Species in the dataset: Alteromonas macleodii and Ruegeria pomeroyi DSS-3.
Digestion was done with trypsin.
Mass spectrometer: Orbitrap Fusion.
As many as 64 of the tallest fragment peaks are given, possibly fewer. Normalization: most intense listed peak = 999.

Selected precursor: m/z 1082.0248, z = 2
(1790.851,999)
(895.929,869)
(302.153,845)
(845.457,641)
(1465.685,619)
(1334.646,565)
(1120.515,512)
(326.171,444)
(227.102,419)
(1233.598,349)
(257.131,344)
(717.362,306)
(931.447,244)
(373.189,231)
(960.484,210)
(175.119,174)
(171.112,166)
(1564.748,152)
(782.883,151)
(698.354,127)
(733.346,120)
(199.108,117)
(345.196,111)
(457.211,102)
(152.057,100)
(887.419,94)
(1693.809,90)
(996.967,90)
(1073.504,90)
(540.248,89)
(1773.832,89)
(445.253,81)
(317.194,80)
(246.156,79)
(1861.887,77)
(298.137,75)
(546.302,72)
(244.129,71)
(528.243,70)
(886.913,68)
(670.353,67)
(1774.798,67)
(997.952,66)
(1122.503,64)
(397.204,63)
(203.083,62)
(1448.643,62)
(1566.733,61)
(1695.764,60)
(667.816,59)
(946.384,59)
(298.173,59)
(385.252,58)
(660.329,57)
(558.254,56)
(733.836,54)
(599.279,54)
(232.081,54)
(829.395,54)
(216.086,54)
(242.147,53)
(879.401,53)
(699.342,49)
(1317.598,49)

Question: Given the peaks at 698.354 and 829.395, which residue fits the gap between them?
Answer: The gap amounts to 131.041; the matching residue is methionine (M) at residue mass 131.040.

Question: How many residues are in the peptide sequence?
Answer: Residues: 20.

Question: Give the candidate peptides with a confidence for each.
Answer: GLMAPEVMTLC(+57.02)DKGNTQAAR (99%)

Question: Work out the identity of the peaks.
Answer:
m/z 171.112: b2
m/z 175.119: y1
m/z 199.108: int. PE-CO
m/z 203.083: int. MA
m/z 227.102: int. PE
m/z 244.129: int. DK
m/z 246.156: y2
m/z 302.153: b3
m/z 317.194: y3
m/z 326.171: int. PEV
m/z 345.196: a4
m/z 373.189: b4
m/z 445.253: y4
m/z 457.211: int. PEVM
m/z 546.302: y5
m/z 698.354: b7
m/z 717.362: y7
m/z 733.346: y13^2+
m/z 782.883: y14^2+
m/z 829.395: b8
m/z 845.457: y8
m/z 887.419: y16-NH3^2+
m/z 895.929: y16^2+
m/z 931.447: y17^2+
m/z 960.484: y9
m/z 996.967: y18^2+
m/z 1073.504: precursor-NH3^2+
m/z 1120.515: y10
m/z 1233.598: y11
m/z 1334.646: y12
m/z 1465.685: y13
m/z 1564.748: y14
m/z 1693.809: y15
m/z 1773.832: y16-NH3
m/z 1790.851: y16
m/z 1861.887: y17

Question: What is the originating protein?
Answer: Isobutyryl-CoA dehydrogenase (SPO0693, Q5LVK7, Ruegeria pomeroyi), residues 139 to 158.